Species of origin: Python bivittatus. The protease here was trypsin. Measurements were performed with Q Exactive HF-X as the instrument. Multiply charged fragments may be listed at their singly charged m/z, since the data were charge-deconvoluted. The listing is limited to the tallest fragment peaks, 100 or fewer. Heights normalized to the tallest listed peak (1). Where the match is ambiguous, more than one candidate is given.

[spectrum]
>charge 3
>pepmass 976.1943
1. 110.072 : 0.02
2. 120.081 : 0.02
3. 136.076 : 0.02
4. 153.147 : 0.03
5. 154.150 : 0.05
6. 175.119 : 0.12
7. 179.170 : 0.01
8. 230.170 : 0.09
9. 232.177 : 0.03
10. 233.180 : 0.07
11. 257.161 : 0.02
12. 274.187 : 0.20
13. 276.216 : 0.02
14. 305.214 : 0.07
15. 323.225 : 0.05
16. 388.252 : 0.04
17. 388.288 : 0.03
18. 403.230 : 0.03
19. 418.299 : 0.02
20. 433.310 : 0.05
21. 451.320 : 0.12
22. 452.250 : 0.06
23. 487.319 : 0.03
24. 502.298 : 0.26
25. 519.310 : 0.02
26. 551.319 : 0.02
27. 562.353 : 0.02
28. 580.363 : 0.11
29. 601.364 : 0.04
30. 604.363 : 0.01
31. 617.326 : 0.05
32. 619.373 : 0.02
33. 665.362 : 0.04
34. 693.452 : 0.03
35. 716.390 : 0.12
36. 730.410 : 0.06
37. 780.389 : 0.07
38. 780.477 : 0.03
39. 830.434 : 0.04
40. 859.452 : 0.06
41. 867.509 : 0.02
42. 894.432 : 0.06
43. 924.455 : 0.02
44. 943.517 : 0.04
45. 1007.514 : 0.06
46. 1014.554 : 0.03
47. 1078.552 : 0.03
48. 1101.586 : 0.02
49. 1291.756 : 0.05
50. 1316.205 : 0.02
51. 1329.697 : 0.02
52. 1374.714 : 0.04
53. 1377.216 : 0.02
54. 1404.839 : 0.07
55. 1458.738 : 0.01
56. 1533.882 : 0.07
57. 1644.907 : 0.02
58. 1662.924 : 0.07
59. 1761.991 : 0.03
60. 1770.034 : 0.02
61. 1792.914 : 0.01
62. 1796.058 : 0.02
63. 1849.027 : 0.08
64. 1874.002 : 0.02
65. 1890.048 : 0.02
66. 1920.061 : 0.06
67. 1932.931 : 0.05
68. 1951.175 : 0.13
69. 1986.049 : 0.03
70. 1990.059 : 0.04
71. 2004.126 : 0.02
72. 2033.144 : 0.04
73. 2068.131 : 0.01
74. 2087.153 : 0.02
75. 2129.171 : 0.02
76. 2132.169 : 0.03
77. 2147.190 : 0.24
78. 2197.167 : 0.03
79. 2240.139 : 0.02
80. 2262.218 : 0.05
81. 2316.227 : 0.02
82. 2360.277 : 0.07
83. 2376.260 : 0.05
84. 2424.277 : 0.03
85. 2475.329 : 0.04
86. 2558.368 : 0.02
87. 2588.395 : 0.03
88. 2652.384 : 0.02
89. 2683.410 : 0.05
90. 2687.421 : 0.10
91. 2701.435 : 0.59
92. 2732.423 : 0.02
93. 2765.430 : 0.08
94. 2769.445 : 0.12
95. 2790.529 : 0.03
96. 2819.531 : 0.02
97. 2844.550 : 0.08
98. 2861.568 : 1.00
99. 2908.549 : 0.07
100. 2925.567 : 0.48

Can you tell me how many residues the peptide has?
Residue count: 20.

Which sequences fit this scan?
[TMTpro]-M[Oxidation]VNN[Deamidated]NLASVEELK[TMTpro]EIDVEVR, probability 95%

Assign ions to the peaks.
y4 at 502.298, y16 at 2147.190, y2 at 274.187, b4-CH4SO at 716.390, y1 at 175.119, y13 at 1849.027, y11 at 1662.924, y9 at 1404.839, b4 at 780.389, whole tag at 305.214, y10 at 1533.882, b6 at 1007.514, y14 at 1920.061, y7 at 859.452, b5 at 894.432, y6 at 730.410, b1 at 452.250, y17 at 2262.218, y5 at 617.326, y8 at 1291.756, y18 at 2376.260, y19 at 2475.329, y15 at 2033.144, b3-CH4SO at 601.364, b6-CH4SO at 943.517, b5-CH4SO at 830.434, b3 at 665.362, b7-CH4SO at 1014.554, y3 at 403.230, b7 at 1078.552, y12 at 1761.991, b2-CH4SO at 487.319, b14 at 2197.167, b2 at 551.319, b8-CH4SO at 1101.586, y16-H2O at 2129.171, y11-H2O at 1644.907, b13-CH4SO at 2004.126, y2-NH3 at 257.161, b10-CH4SO at 1329.697, b11-CH4SO at 1458.738, b13 at 2068.131

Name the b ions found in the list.
b1, b2, b3, b4, b5, b6, b7, b13 and b14.

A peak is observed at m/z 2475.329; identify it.
The peak at m/z 2475.329 is y19: the last 19 residues (VNNNLASVEELKEIDVEVR), charge 1+.

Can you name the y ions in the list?
y1, y2, y3, y4, y5, y6, y7, y8, y9, y10, y11, y12, y13, y14, y15, y16, y17, y18 and y19.